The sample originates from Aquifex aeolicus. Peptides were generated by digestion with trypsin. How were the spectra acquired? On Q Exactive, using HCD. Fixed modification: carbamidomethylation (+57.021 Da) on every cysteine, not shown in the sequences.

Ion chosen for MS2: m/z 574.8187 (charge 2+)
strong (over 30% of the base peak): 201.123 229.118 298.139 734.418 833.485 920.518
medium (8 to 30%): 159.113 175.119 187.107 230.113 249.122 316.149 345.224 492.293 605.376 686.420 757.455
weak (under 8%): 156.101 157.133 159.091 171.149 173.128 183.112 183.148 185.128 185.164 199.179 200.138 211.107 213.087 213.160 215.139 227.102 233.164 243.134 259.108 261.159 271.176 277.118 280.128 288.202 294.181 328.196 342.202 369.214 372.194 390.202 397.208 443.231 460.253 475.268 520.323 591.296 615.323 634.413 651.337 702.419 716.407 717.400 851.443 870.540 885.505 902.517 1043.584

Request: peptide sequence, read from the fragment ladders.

For the precursor at m/z 574.8187 in charge state 2+, the neutral mass is 1147.623 Da.

y-ion series, C-terminus onward, starting at 19.018 (water plus a proton):
y1 175.119: +156.101 = R
y2 288.202: +113.083 = L/I
y3 345.224: +57.022 = G
y4 492.293: +147.069 = F
y5 605.376: +113.083 = L/I
y6 734.418: +129.042 = E
y7 833.485: +99.067 = V
y8 920.518: +87.033 = S
Difference between MH+ and the last y ion: 228.11 = possibly D + L/I, or E + V, or M + P

b series read N-terminus first; origin at a proton (1.007):
b2 229.118: +228.111 = possibly D + L/I, or E + V, or M + P
b3 316.149: +87.031 = S

That gives <228.111>SVELFGLR; these steps do not settle the rest. Read L as L or I.

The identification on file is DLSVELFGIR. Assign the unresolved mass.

DL weighs 228.111, for the gap of 228.111.
The peptide's calculated mass is 1147.624 Da.

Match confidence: almost certain, 99%
Assignments:
mz,ion
175.119,y1
288.202,y2
345.224,y3
492.293,y4
605.376,y5
734.418,y6
833.485,y7
920.518,y8
229.118,b2
316.149,b3
271.176,y2-NH3
328.196,y3-NH3
475.268,y4-NH3
716.407,y6-H2O
211.107,b2-H2O
298.139,b3-H2O
397.208,b4-H2O
201.123,a2
159.113,int. SV-CO
187.107,int. SV
215.139,int. EL-CO
233.164,int. LF-CO
243.134,int. EL
261.159,int. LF
342.202,int. VEL
Probably co-isolated: EFLALLDAVR/2 at m/z 573.83, with b2 277.118, b3 390.202, y4 460.253, y6 686.420, y7 757.455, y8 870.540